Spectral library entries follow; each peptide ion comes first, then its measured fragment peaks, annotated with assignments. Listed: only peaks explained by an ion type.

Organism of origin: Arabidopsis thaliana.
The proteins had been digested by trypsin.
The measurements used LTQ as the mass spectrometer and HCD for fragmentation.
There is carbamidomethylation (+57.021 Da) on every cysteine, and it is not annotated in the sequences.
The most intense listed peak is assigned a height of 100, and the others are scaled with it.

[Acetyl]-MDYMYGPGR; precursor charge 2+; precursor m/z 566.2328
- 104.05 : 10 = M immonium
- 136.08 : 100 = Y immonium
- 146.06 : 15 = a1
- 174.06 : 20 = b1
- 175.12 : 14 = y1
- 251.10 : 19 = int. DY-CO
- 279.10 : 7 = int. DY
- 289.08 : 20 = b2
- 312.16 : 4 = y3-NH3
- 329.19 : 8 = y3
- 369.19 : 4 = y4-NH3
- 386.21 : 36 = y4
- 424.15 : 9 = a3
- 452.15 : 14 = b3
- 549.28 : 48 = y5
- 680.32 : 25 = y6
- 843.37 : 6 = y7
- 958.41 : 9 = y8
Probability: 0.99

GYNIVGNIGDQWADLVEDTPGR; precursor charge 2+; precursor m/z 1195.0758
- 136.08 : 5 = Y immonium
- 175.12 : 10 = y1
- 193.10 : 12 = a2
- 200.14 : 17 = int. NI-CO
- 221.09 : 20 = b2
- 228.13 : 13 = int. NI
- 232.14 : 4 = y2
- 271.14 : 6 = int. VGN
- 278.11 : 6 = int. YN
- 285.16 : 3 = int. GNI
- 307.14 : 9 = a3
- 312.17 : 5 = y3-NH3
- 327.20 : 7 = int. NIV
- 329.19 : 75 = y3
- 335.13 : 100 = b3
- 384.22 : 9 = int. NIVG
- 420.22 : 37 = a4
- 430.24 : 69 = y4
- 448.22 : 54 = b4
- 519.29 : 10 = a5
- 530.26 : 10 = b5-NH3
- 545.27 : 23 = y5
- 547.29 : 15 = b5
- 587.28 : 4 = b6-NH3
- 604.31 : 5 = b6
- 656.30 : 10 = y6-H2O
- 674.31 : 50 = y6
- 701.32 : 19 = b7-NH3
- 718.35 : 7 = b7
- 773.38 : 21 = y7
- 814.41 : 18 = b8-NH3
- 831.43 : 12 = b8
- 886.46 : 22 = y8
- 1001.49 : 18 = y9
- 1072.52 : 22 = y10
- 1258.60 : 15 = y11
- 1369.64 : 5 = y12-NH3
- 1386.66 : 9 = y12
- 1501.69 : 6 = y13
- 1558.71 : 39 = y14
- 1671.80 : 8 = y15
- 1785.85 : 4 = y16
- 1842.87 : 19 = y17
- 1941.94 : 6 = y18
Probability: 0.99

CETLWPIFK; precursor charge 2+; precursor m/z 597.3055
- 120.08 : 58 = F immonium
- 129.10 : 31 = y1-H2O
- 130.09 : 20 = y1-NH3
- 133.04 : 39 = a1
- 147.11 : 35 = y1
- 159.09 : 21 = W immonium
- 262.09 : 64 = a2
- 290.08 : 45 = b2
- 294.18 : 61 = y2
- 358.21 : 12 = int. PIF
- 373.12 : 25 = b3-H2O
- 391.13 : 36 = b3
- 397.22 : 14 = int. LWP
- 486.20 : 9 = b4-H2O
- 504.32 : 100 = y4
- 690.40 : 34 = y5
- 803.48 : 10 = y6
- 904.53 : 36 = y7
Probability: 0.99

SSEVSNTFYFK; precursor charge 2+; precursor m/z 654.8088
- 102.06 : 57 = E immonium
- 120.08 : 40 = F immonium
- 129.10 : 22 = y1-H2O
- 130.09 : 15 = y1-NH3
- 136.08 : 40 = Y immonium
- 147.08 : 38 = a2
- 147.11 : 39 = y1
- 157.06 : 49 = b2-H2O
- 175.07 : 43 = b2
- 187.11 : 8 = int. VS
- 189.09 : 7 = int. SE-CO
- 199.07 : 16 = int. SE-H2O
- 201.12 : 26 = int. EV-CO
- 216.10 : 6 = int. NT
- 217.08 : 17 = int. SE
- 229.12 : 11 = int. EV
- 277.15 : 17 = y2-NH3
- 286.10 : 100 = b3-H2O
- 294.18 : 34 = y2
- 303.13 : 8 = int. SNT
- 304.11 : 56 = b3
- 311.14 : 7 = int. FY
- 363.17 : 10 = int. NTF
- 403.18 : 6 = b4
- 450.20 : 8 = int. SNTF
- 457.24 : 32 = y3
- 604.31 : 16 = y4
- 705.36 : 14 = y5
- 819.40 : 16 = y6
- 906.43 : 79 = y7
- 1005.50 : 33 = y8
- 1134.55 : 13 = y9
Probability: 0.99

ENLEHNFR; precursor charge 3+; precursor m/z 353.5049
- 102.06 : 27 = a1
- 110.07 : 64 = H immonium
- 120.08 : 100 = F immonium
- 175.12 : 48 = y1
- 287.15 : 39 = y4^2
- 322.19 : 20 = y2
- 342.66 : 47 = y5-H2O^2
- 436.23 : 39 = y3
- 573.29 : 28 = y4
Probability: 0.95